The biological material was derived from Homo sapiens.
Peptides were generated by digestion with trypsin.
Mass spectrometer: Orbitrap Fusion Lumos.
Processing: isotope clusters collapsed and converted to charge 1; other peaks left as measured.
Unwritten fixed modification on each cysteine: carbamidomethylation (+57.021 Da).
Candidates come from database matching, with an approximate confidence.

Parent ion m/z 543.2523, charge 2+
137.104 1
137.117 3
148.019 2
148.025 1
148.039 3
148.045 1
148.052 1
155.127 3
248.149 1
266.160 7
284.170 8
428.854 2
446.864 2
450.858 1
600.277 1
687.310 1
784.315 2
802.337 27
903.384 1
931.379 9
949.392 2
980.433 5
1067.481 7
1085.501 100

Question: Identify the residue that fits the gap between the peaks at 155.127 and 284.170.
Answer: Gap 129.043: glutamate (E), residue mass 129.043.

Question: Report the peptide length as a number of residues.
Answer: Length: 9 residues.

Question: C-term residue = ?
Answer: Lysine, symbol K.

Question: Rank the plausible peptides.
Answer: R(+10)FNDGSDEK(+8)
Probability correct: 99%

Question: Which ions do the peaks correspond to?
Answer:
1085.501,precursor
802.337,b7
931.379,b8
284.170,y2
266.160,y2-H2O
155.127,y1
137.117,y1-H2O
903.384,a8
687.310,b6
600.277,b5

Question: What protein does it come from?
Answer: ATP synthase F(1) complex subunit alpha, mitochondrial (ATP5F1A, P25705), residues 231 to 239.

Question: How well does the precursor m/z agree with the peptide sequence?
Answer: Calculated m/z: 543.2525; error: -0.3 ppm.